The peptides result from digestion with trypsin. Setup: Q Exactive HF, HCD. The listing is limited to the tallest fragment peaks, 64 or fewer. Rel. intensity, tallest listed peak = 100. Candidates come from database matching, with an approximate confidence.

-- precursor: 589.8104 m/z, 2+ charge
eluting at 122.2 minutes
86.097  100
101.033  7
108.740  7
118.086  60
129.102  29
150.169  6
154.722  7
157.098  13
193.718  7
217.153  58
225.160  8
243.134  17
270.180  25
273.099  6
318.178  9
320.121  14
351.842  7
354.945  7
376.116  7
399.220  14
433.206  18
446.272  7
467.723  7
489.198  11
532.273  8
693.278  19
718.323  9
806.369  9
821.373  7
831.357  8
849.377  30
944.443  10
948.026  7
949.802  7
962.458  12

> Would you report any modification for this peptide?
No.

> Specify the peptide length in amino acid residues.
The peptide has 11 residues.

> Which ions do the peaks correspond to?
118.086 y1, 217.153 y2, 157.098 b2, 270.180 b3, 399.220 b4, 849.377 b8, 962.458 b9, 831.357 b8-H2O, 944.443 b9-H2O, 129.102 a2, 243.134 IE internal, 318.178 FGL internal, 320.121 DFG internal, 376.116 EMD internal, 433.206 DFGL internal, 489.198 IEMD internal, 86.097 imm L/I

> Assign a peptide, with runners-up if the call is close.
GVIEMDFGLVV (99%)

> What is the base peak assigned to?
The peak at m/z 86.097 comes from imm L/I, that is, the immonium ion of leucine or isoleucine.